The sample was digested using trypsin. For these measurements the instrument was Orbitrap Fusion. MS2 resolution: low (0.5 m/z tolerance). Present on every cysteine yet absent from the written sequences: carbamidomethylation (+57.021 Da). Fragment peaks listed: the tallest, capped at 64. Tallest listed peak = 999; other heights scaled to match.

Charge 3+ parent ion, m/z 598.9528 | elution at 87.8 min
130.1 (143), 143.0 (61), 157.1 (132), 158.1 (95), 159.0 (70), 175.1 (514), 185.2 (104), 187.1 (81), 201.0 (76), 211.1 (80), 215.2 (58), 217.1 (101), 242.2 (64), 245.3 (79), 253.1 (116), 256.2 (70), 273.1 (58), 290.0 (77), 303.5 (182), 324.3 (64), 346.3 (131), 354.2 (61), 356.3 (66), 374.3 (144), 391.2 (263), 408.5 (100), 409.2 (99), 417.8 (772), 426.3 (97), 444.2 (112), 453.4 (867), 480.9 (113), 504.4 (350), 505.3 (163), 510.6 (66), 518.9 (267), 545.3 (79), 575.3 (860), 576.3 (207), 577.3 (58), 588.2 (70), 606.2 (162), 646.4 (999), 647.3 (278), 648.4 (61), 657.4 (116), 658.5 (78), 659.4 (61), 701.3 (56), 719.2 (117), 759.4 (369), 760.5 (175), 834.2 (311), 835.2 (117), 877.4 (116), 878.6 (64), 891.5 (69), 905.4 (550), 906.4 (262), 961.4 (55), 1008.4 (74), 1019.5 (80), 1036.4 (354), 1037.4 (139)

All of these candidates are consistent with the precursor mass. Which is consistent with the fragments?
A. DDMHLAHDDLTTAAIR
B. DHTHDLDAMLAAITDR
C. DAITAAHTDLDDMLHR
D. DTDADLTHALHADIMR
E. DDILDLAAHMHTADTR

B
Compare the matched b and y ions: 4 for A, 20 for B, 5 for C, 3 for D and 3 for E.

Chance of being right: 0.99
Labelled peaks: {"157.1": "y1-H2O", "175.1": "y1", "253.1": "b2", "273.1": "y2-NH3", "290.0": "y2", "346.3": "b9(3+)", "354.2": "b3", "374.3": "y3-NH3", "391.2": "y3", "417.8": "b7(2+)", "444.2": "b8-H2O(2+)", "453.4": "b8(2+)", "504.4": "y4", "518.9": "b9(2+)", "575.3": "y5", "576.3": "y5 M+1", "588.2": "b5-H2O", "606.2": "b5", "646.4": "y6", "647.3": "y6 M+1", "701.3": "b6-H2O", "719.2": "b6", "759.4": "y7", "760.5": "y7 M+1", "834.2": "b7", "835.2": "b7 M+1", "905.4": "b8", "906.4": "b8 M+1", "961.4": "y9", "1036.4": "b9", "1037.4": "b9 M+1"}